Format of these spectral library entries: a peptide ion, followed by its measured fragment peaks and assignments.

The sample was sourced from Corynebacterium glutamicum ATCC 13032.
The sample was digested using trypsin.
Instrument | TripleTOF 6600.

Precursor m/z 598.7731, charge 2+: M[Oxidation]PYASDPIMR
104.054	25	imm(M)
136.074	32	imm(Y)
169.121	6	?
175.119	17	y1
181.099	9	b2-CH4SO
183.153	14	?
201.101	8	?
207.116	8	?
211.143	14	?
233.127	39	?
243.115	7	?
245.106	6	?
246.145	6	?
261.125	11	?
271.118	10	?
300.126	4	?
304.137	3	?
323.155	4	?
328.190	4	?
332.161	9	PYA internal
342.177	5	?
343.197	3	?
344.155	4	?
371.156	8	ASDP internal
374.166	3	?
385.223	5	?
392.163	8	?
408.191	6	?
419.197	6	?
437.162	6	?
441.269	4	?
450.276	5	?
451.265	11	?
468.294	100	?
499.264	6	y4-NH3
516.295	63	y4
532.287	15	?
534.229	6	?
570.239	4	?
583.322	4	?
584.321	4	?
612.314	6	?
617.262	3	?
631.314	4	y5
640.299	5	?
647.278	4	?
670.350	20	?
734.337	7	?
741.383	33	?
744.345	3	?
789.388	9	y7
801.384	4	?
805.375	7	?
904.449	36	?
914.470	4	?
952.453	8	y8
962.454	3	?
965.431	5	?
968.422	6	?
1001.510	11	?
1017.568	3	?
1049.516	4	y9
1053.402	5	?
1131.543	6	?
Probability: 0.99

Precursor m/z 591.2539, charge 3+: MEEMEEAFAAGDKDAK
102.055	21	imm(E)
104.054	70	imm(M)
110.072	22	?
115.087	11	?
120.082	95	imm(F)
129.102	39	y1-H2O
130.085	11	y1-NH3
147.115	16	y1
159.097	19	?
167.083	25	?
170.063	16	?
183.147	13	?
185.092	16	?
188.075	68	?
191.110	13	?
201.110	11	?
215.099	11	?
218.151	45	y2
219.116	18	AF internal
226.121	20	?
231.098	36	?
233.096	100	a2
241.085	34	?
243.084	14	b2-H2O
244.105	32	?
259.097	53	?
261.093	67	b2
283.143	14	?
312.124	22	?
315.167	30	y3-H2O
325.132	12	?
330.131	29	EEA internal
333.177	22	y3
335.129	11	?
348.165	16	?
359.164	14	?
363.799	11	?
372.122	29	b3-H2O
380.169	14	?
390.133	46	b3
416.176	14	?
442.237	14	?
443.219	28	?
461.280	36	y4
463.183	12	?
469.194	31	?
487.221	32	?
500.764	18	?
501.159	13	?
518.773	90	?
536.748	14	?
540.250	13	?
558.256	27	?
576.279	11	?
633.316	29	y6
679.343	11	?
704.361	59	y7
775.406	29	y8
776.380	29	?
800.424	20	?
905.374	11	?
993.493	16	y10
1028.495	11	?
1122.536	11	y11
Probability: 0.99

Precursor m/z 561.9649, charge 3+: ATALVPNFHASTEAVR
110.072	35	imm(H)
120.083	8	imm(F)
127.085	6	?
145.097	37	a2
155.083	50	b2-H2O
157.135	19	AL-CO internal
167.081	9	?
173.094	20	b2
175.122	19	y1
181.100	10	?
184.107	6	PN-CO internal
185.130	22	AL internal
209.106	7	?
212.105	51	PN internal
213.159	5	LV internal
226.120	37	b3-H2O
244.129	10	b3
257.151	9	?
258.135	5	?
268.130	8	?
285.135	9	FH internal
286.174	7	?
293.149	6	?
316.848	5	?
325.157	4	?
329.217	9	?
334.863	16	?
339.185	4	?
345.227	15	y3
352.871	13	?
356.174	4	FHA internal
359.178	14	?
370.879	4	?
381.171	5	?
382.154	5	?
389.168	4	ASTE internal
399.180	6	NFH internal
424.197	6	?
427.182	6	?
442.196	4	?
451.210	11	?
468.234	8	?
474.273	5	y4
496.230	8	PNFH internal
509.249	5	y9++
567.286	8	?
575.319	7	y5
597.270	5	?
662.345	51	y6
715.377	10	y7-H2O
733.385	100	y7
743.371	5	?
744.341	5	?
853.416	9	y8-NH3
870.439	50	?
870.444	14	y8
978.502	5	?
1017.505	29	y9
1054.490	4	?
1131.565	17	y10
1131.575	4	?
1142.548	8	?
1228.599	35	?
1228.609	8	y11
Probability: 0.99

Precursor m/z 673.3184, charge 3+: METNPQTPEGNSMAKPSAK
102.057	11	?
104.055	54	imm(M)
115.088	34	?
129.102	39	y1-H2O
130.093	14	?
140.070	13	?
147.117	13	y1
157.089	16	?
167.083	17	?
171.089	34	?
185.093	13	?
188.074	39	?
198.115	25	?
199.107	36	?
200.137	25	?
202.089	14	?
212.109	13	?
213.091	20	?
216.090	13	?
218.153	16	y2
226.118	66	?
227.118	40	?
233.096	66	a2
238.124	25	?
244.070	17	?
256.138	18	?
261.092	78	b2
284.134	13	?
292.147	14	?
305.185	28	y3
306.112	13	?
309.155	28	?
310.139	22	?
313.093	18	?
327.162	29	?
345.129	17	?
362.141	17	b3
384.227	20	y4-H2O
385.206	14	y4-NH3
398.169	15	PEGN internal
402.236	100	y4
505.227	12	?
530.340	13	y5
540.252	18	?
544.231	11	?
573.214	18	?
586.257	13	?
600.221	13	?
601.359	22	y6
616.240	12	PEGNSM internal
651.297	13	?
659.259	11	?
670.268	13	?
732.408	16	y7
770.312	13	?
816.373	20	?
889.414	12	?
990.508	22	y10
1101.547	13	y11-H2O
1165.401	14	?
1199.599	11	y12-NH3
1216.621	62	y12
1300.578	17	?
1318.659	12	?
Probability: 0.99